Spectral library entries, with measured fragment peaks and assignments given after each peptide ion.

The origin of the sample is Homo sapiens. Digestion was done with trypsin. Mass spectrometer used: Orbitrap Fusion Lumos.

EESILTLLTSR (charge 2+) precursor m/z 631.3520
113.856 55
130.420 70
150.303 72
155.759 83
159.612 79
167.106 72
173.128 148
178.218 175
199.181 146
213.087 122
231.097 232 a2
259.092 163 b2
328.113 203 b3-H2O
346.125 131 b3
363.196 135 y3
395.190 170
413.203 189
422.885 117
441.196 149 b4-H2O
476.281 382 y4
532.144 114
589.364 393 y5
690.414 888 y6
803.497 999 y7
916.576 213 y8
1003.616 359 y9
Confidence: 99%